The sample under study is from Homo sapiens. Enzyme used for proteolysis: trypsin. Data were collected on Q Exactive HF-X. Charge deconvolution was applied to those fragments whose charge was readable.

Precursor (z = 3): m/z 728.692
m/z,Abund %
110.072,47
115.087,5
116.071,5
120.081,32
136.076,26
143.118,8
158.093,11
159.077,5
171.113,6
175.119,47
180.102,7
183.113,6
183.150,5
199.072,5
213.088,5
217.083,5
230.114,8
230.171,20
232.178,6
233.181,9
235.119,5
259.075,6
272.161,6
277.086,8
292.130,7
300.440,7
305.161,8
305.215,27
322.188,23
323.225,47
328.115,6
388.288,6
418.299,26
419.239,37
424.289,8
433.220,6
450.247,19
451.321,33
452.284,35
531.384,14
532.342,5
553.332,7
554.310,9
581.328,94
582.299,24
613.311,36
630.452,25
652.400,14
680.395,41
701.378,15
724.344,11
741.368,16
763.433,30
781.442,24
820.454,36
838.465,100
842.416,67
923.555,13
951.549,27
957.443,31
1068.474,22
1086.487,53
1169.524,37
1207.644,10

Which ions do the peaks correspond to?
b5	838.47
b2	581.33
y6	842.42
y8	1086.49
y1	175.12
b3	680.40
y9-CH4SO	1169.52
y4	613.31
b5-H2O	820.45
b1	452.28
Imm-F	120.08
y7	957.44
b4-H2O	763.43
cleaved tag	305.22
b6	951.55
Imm-Y	136.08
b4	781.44
y2	322.19
y8-H2O	1068.47
y3	450.25
y5	741.37
a3	652.40
a6	923.56
y5-NH3	724.34
y1-NH3	158.09
internal-M[+15.9949]E	277.09
internal-TQ	230.11
a1	424.29
internal-GL-CO	143.12
y2-NH3	305.16
a2	553.33
internal-QY	292.13
internal-M[+15.9949]E-H2O	259.08
y3-NH3	433.22
internal-TGL	272.16
internal-GL	171.11
internal-DT	217.08
internal-DT-H2O	199.07
internal-TG	159.08

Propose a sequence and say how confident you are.
#1 [+304.2071]-FEVTGLM[+15.9949]EDTQYQFR, very strong

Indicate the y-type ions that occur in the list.
y1, y2, y3, y4, y5, y6, y7 and y8.

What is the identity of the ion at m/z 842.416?
The ion y6 gives the peak at m/z 842.416; it corresponds to the last 6 residues (TQYQFR), charge 1+.

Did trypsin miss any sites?
Missed sites: 0.